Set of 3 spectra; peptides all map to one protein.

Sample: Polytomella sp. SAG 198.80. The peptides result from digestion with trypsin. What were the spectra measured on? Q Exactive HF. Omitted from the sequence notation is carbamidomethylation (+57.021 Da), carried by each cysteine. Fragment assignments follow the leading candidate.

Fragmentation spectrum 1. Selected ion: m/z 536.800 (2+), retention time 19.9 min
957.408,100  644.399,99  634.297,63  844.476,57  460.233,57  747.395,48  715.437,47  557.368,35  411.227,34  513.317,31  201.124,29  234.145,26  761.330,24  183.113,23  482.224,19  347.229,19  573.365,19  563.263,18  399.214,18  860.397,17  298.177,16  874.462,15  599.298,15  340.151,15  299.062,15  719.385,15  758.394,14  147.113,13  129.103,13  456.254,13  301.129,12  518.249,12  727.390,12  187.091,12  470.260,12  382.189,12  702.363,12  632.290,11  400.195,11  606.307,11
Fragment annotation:
147.113  y1
573.365  y5
644.399  y6
715.437  y7
844.476  y8
129.103  y1-H2O
340.151  b3-H2O
482.224  b5-H2O
201.124  a2
Possible sequences:
- EVEAAIDVVK (prob. 0.99)

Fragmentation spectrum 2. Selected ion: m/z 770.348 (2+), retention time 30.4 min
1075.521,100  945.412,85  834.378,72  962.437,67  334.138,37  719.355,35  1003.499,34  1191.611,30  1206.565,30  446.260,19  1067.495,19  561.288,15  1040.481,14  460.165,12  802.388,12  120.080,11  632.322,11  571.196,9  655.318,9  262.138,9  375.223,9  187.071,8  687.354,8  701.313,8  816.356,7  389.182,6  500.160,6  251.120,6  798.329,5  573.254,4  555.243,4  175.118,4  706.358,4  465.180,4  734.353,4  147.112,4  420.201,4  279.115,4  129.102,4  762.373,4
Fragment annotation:
147.112  y1
262.138  y2
375.223  y3
446.260  y4
561.288  y5
632.322  y6
719.355  y7
834.378  y8
962.437  y9
1075.521  y10
1206.565  y11
187.071  b2
334.138  b3
465.180  b4
129.102  y1-H2O
945.412  y9-NH3
251.120  int(FM-CO)
279.115  int(FM)
120.080  Imm-F
Possible sequences:
- GEFMLQDSADAIDK (prob. 0.99)

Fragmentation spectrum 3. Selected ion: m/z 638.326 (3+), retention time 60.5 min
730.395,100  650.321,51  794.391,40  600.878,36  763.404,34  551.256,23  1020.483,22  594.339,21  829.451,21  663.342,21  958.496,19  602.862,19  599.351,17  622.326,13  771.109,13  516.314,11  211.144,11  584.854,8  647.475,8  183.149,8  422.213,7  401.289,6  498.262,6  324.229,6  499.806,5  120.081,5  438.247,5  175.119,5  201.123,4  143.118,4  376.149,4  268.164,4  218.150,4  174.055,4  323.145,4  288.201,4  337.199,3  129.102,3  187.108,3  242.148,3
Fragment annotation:
175.119  y1
288.201  y2
401.289  y3
516.314  y4
663.342  y5
794.391  y6
323.145  b4
422.213  b5
551.256  b6
650.321  b7
763.404  b8
599.351  y5-CH4SO
958.496  y8-CH4SO
622.326  a7
376.149  int(M[Oxidation]DI)
Possible sequences:
- GGAHVEVLQEVMM[Oxidation]DILR (prob. 0.95)

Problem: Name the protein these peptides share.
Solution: Clathrin/coatomer adaptor adaptin-like N-terminal domain-containing protein (PPAR00522_LOCUS16771, A0A7S0VJ97, Polytomella parva).

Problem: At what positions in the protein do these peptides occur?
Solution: GEFMLQDSADAIDK (166-179), GGAHVEVLQEVMMDILR (312-328), EVEAAIDVVK (471-480).

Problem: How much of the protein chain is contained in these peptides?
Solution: 41 of 501 residues covered (8%).